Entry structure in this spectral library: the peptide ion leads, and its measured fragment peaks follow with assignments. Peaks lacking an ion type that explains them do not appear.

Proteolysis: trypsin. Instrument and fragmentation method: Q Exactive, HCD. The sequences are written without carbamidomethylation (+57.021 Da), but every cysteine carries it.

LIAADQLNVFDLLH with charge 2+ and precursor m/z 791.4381
110.072	10	immonium H
115.087	6	internal-AA-CO
120.081	25	immonium F
143.081	6	internal-AA
156.077	42	y1
185.128	6	internal-IA
199.181	100	a2
216.098	4	internal-DQ-CO
227.175	67	b2
244.093	9	internal-DQ
256.166	7	internal-IAA
258.108	8	internal-AAD
269.161	15	y2
298.212	39	b3
315.131	8	internal-ADQ
357.177	5	internal-DQL
361.184	5	internal-NVF
369.248	5	b4
371.192	5	internal-IAAD
382.245	9	y3
386.166	8	internal-AADQ
428.215	4	internal-ADQL
484.276	5	b5
497.271	13	y4
612.333	7	b6
644.340	28	y5
743.409	13	y6
857.451	37	y7
970.537	20	y8
1098.591	11	y9
1213.623	22	y10
1284.655	22	y11
1355.695	37	y12
Conf.: very strong

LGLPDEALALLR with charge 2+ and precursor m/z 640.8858
102.055	5	immonium E
143.118	8	a2
171.113	15	b2
175.119	16	y1
185.092	6	internal-PD-CO
185.129	4	internal-AL
213.087	17	internal-PD
284.197	7	b3
288.203	5	y2
342.130	10	internal-PDE
401.288	5	y3
413.166	8	internal-PDEA
472.324	18	y4
499.288	100	y9++
526.253	5	internal-PDEAL
555.830	9	y10++
585.409	16	y5
597.288	3	internal-PDEALA
656.445	16	y6
785.489	21	y7
900.514	22	y8
997.567	76	y9
1167.674	6	y11
Conf.: very strong

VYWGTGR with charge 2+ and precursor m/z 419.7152
72.082	82	immonium V
74.061	11	immonium T
112.087	7	immonium R-NH3
136.076	100	immonium Y
158.092	7	y1-NH3
159.091	28	immonium W
175.119	40	y1
235.144	61	a2
263.138	12	b2
280.136	15	y5-NH3++
390.210	34	y4
559.262	3	y5-NH3
576.288	74	y5
739.352	13	y6
Conf.: strong